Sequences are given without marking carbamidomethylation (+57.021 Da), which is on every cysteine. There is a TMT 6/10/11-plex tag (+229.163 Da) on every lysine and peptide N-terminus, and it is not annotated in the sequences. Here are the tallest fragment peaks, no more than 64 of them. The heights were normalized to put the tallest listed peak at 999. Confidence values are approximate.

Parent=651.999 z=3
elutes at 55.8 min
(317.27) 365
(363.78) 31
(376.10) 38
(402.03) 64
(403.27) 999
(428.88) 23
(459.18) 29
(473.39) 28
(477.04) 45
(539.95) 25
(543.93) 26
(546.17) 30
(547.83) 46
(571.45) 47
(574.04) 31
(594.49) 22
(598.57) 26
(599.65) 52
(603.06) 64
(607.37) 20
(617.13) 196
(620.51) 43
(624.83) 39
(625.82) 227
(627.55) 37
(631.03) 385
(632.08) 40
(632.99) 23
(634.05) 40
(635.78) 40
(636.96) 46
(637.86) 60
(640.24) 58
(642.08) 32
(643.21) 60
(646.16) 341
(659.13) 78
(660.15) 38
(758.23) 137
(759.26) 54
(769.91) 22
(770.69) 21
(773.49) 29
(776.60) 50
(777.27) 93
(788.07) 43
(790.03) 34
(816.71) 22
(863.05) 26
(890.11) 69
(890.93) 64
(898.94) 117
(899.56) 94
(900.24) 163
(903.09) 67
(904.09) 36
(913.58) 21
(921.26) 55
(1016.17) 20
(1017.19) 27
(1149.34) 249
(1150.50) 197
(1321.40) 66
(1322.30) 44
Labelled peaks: 376.10 is y(3)+, 477.04 is y(4)+, 317.27 is y(5)++, 403.27 is y(7)++, 598.57 is y(10)++, 777.27 is y(14)++, 402.03 is b(2)+, 546.17 is b(4)+, 659.13 is b(5)+, 758.23 is b(6)+, 921.26 is b(7)+, 1149.34 is b(9)+, 1321.40 is b(11)+, 646.16 is p-H2O+++, 660.15 is b(5)+ isotope, 759.26 is b(6)+ isotope, 1150.50 is b(9)+ isotope, 1322.30 is b(11)+ isotope
Candidate: GDGSIVYLDGDRTNSR
Confidence in the match: 99%
Runners-up: none close
Calculated mass: 1952.9755 Da; Protein: Deubiquitinating protein VCPIP1 (Vcpip1, Q8CDG3); Location: 550-565; Organism: Mus musculus; Observed mass: 1952.975 Da

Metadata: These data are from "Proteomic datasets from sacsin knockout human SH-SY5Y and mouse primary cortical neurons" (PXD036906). The biological material was derived from Mus musculus. The protease here was trypsin. Fragmentation = CID. MS2 resolution: low (0.5 m/z tolerance).